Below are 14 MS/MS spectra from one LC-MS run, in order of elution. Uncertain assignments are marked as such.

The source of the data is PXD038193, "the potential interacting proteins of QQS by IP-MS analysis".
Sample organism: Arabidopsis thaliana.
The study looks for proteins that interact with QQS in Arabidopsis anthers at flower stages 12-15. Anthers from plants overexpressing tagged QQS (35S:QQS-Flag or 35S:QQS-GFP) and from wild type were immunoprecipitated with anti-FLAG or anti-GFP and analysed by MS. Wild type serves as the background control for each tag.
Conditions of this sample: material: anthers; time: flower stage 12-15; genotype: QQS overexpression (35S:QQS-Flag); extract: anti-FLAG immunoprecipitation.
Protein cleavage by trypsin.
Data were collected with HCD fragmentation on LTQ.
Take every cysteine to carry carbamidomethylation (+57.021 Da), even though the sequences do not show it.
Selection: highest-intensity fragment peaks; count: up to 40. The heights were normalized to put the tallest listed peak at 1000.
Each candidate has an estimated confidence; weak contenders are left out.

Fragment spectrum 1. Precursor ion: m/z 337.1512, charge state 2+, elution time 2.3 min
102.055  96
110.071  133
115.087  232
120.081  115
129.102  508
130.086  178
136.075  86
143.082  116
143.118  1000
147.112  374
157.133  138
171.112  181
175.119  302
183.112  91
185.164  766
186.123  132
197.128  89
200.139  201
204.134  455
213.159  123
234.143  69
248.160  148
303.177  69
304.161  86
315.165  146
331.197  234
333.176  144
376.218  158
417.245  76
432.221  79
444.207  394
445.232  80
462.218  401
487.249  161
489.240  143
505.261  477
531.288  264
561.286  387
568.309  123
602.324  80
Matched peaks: -
Likeliest peptide: no peptide assigned

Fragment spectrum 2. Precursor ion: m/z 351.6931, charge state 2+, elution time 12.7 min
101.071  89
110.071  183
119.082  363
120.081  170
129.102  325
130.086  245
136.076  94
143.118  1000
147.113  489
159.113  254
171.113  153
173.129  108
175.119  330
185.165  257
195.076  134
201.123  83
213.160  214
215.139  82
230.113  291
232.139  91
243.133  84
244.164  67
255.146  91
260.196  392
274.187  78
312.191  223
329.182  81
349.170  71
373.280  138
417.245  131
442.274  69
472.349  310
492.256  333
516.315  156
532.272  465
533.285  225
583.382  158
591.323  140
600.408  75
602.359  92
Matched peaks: -
Likeliest peptide: unidentified

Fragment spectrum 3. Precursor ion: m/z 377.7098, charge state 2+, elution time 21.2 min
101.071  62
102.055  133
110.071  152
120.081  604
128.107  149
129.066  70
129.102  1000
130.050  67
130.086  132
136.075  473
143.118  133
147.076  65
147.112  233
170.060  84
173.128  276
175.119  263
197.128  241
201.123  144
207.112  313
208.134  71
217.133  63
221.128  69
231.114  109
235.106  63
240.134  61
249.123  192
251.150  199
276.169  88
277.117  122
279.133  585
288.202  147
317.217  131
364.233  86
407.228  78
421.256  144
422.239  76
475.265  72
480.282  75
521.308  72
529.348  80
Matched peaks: -
Likeliest peptide: unknown

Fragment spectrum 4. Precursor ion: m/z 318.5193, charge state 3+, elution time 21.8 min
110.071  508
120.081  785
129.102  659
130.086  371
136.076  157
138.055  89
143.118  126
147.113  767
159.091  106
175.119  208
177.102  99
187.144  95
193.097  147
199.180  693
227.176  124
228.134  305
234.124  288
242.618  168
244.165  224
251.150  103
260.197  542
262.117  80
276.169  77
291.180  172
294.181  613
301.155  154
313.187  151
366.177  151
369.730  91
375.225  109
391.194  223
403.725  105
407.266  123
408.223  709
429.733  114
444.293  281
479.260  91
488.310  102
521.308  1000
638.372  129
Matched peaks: 147.113 -> y1 +K, 260.197 -> y2 +L, 375.225 -> y3 +D, 488.310 -> y4 +L, 313.187 -> y5^2 +H, 369.730 -> y6^2 +I, 129.102 -> y1-H2O, 130.086 -> y1-NH3, 366.177 -> internal HLD, 479.260 -> internal IHLD, 110.071 -> imm(H)
Likeliest peptide: NTIHLDLK (98%)

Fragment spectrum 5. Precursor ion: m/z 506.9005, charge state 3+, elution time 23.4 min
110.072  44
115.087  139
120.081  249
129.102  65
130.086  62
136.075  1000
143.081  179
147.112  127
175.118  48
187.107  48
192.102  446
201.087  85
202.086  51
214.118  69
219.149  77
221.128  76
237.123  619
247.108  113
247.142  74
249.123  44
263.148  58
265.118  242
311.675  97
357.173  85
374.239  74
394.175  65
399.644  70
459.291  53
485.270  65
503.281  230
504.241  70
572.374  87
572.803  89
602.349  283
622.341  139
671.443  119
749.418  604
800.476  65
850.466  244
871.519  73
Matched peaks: -
Likeliest peptide: none found
Seems to contain ions of: AAAEVLALQK/2 at m/z 507.30, with 143.081 -> b2, 147.112 -> y1, 214.118 -> b3, 459.291 -> y4, 572.374 -> y5, 671.443 -> y6, 871.519 -> y8

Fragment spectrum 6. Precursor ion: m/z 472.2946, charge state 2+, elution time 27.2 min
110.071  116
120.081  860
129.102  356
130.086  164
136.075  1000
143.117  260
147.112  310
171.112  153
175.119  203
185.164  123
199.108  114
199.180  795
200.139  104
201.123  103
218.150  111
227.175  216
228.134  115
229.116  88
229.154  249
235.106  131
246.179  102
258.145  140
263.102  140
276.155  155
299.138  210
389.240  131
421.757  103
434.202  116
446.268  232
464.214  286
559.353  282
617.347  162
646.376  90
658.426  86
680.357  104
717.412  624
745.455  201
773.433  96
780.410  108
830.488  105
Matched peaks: 147.112 -> y1 +K, 276.155 -> y2 +E, 389.240 -> y3 +L, 646.376 -> y6 +SIG, 717.412 -> y7 +A, 830.488 -> y8 +I, 227.175 -> b2 +II, 129.102 -> y1-H2O, 130.086 -> y1-NH3, 258.145 -> y2-H2O, 199.180 -> a2
Likeliest peptide: IIASIGLEK (99%)

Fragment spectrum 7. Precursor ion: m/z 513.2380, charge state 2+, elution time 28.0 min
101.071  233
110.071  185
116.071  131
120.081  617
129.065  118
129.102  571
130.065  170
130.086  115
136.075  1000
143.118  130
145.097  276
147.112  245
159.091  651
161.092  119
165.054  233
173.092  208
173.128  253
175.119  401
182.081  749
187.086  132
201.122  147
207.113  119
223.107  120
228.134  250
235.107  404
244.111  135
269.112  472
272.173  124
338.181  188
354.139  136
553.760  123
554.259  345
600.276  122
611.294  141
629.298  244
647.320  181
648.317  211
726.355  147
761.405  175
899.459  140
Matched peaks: -
Likeliest peptide: not identified

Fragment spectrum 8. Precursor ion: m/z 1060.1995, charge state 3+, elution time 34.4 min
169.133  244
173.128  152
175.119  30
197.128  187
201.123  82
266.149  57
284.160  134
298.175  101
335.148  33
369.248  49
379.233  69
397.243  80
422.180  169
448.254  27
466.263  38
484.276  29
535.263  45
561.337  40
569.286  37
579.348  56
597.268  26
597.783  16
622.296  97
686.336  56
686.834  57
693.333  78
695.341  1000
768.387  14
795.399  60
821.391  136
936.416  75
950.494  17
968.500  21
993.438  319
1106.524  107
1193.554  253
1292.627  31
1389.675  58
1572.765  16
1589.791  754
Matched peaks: -
Likeliest peptide: not identified

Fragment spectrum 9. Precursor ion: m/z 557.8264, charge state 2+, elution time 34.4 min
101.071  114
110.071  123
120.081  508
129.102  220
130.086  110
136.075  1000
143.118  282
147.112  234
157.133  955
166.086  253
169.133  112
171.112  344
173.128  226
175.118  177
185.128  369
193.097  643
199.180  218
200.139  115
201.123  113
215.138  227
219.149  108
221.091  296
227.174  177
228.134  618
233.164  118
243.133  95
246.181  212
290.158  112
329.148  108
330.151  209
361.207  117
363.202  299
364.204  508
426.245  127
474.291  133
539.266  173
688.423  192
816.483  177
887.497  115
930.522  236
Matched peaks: 147.112 -> y1 +K, 246.181 -> y2 +V, 361.207 -> y3 +D, 474.291 -> y4 +L, 688.423 -> y6 +TI, 816.483 -> y8 +GA, 930.522 -> y9 +N, 185.128 -> b2 +AL, 129.102 -> y1-H2O, 130.086 -> y1-NH3, 157.133 -> a2
Likeliest peptide: ALNGATILDVK (98%)

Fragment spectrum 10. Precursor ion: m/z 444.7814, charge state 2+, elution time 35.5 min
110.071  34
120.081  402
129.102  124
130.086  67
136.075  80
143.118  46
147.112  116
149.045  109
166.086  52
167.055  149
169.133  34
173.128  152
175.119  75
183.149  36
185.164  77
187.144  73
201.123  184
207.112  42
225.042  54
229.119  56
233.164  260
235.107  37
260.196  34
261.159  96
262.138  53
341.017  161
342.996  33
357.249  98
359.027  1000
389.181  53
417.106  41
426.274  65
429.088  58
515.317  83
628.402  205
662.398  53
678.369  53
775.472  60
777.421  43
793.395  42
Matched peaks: 147.112 -> y1 +K, 260.196 -> y2 +I, 357.249 -> y3 +P, 515.317 -> y5 +AS, 628.402 -> y6 +I, 775.472 -> y7 +F, 261.159 -> b2 +LF, 129.102 -> y1-H2O, 130.086 -> y1-NH3, 426.274 -> y4-H2O, 233.164 -> a2, 120.081 -> imm(F)
Likeliest peptide: LFIASPIK (90%)

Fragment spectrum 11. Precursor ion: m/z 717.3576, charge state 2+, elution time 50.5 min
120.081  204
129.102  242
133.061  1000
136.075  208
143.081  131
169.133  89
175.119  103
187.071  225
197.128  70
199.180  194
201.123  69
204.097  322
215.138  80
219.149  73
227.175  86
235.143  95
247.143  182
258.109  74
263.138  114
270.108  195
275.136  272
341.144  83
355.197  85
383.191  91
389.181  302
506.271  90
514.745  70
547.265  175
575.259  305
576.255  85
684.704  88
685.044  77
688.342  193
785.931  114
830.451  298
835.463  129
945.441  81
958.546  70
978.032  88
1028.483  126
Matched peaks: -
Likeliest peptide: unassigned

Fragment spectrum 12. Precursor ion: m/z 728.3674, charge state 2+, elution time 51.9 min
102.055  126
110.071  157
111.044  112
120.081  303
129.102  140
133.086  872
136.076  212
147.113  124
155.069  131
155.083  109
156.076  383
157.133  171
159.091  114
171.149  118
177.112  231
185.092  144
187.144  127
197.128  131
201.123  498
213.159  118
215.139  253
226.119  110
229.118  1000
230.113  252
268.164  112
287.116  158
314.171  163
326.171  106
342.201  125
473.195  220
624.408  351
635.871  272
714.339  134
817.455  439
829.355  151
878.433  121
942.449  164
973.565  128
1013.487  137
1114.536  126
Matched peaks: -
Likeliest peptide: unidentified

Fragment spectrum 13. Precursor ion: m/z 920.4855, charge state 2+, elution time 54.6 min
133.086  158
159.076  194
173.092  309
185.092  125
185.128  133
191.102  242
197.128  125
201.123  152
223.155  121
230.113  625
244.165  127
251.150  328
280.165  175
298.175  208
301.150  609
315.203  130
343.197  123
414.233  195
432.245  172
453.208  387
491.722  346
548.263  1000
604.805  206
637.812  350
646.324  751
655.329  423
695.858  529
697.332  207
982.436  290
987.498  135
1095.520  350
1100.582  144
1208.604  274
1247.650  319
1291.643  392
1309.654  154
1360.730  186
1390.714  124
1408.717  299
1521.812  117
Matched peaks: -
Likeliest peptide: unknown

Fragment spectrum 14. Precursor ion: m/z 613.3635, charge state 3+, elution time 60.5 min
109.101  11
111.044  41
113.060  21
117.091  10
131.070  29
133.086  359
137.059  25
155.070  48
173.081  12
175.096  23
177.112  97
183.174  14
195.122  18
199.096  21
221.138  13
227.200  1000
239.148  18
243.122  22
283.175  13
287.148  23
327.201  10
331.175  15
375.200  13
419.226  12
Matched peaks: -
Likeliest peptide: unassigned